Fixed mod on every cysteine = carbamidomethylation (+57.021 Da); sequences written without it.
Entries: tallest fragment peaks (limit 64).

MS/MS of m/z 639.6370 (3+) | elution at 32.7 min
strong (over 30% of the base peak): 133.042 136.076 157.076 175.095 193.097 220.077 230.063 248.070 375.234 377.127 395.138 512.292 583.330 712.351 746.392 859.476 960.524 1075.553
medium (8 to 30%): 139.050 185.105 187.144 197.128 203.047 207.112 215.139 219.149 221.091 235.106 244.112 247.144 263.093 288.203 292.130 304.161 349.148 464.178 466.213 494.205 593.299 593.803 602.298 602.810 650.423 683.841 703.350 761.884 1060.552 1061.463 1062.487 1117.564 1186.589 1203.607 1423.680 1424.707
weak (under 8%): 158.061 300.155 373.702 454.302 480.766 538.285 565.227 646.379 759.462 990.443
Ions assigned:
y2 288.203
y3 375.234
y4 512.292
y5 583.330
y6 746.392
y6++ 373.702
y7 859.476
y8 960.524
y8++ 480.766
y9 1075.553
y10 1203.607
y11++ 683.841
y12++ 712.351
y13++ 761.884
b2 248.070
b3 395.138
b4 494.205
y10-NH3 1186.589
y10-H2O++ 593.299
y12-H2O++ 703.350
b3-H2O 377.127
a1 133.042
a2 220.077
a4 466.213
int(TL-CO) 187.144
int(GY-CO) 193.097
int(TL-H2O) 197.128
int(SF-CO) 207.112
int(TL) 215.139
int(FV-CO) 219.149
int(GY) 221.091
int(SF) 235.106
int(FV) 247.144
int(YQ) 292.130
int(GYQ) 349.148
int(GYQD) 464.178
Y immonium 136.076
First choice: CSFVGYQDTLYAHSLR
Confidence: 0.99
Also possible: n/a
Modifications: only the fixed ones
Formula: C85H125N23O26S
Monoisotopic mass: 1915.8887 Da
Explained intensity: 76%

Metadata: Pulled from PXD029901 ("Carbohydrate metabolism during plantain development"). The sample material stems from Musa AAB Group. Recorded for this sample: material: fruit pulp; extract: phenol extraction, ammonium acetate precipitation, tryptic digest. Proteins were digested with trypsin. Acquisition instrument: Q Exactive.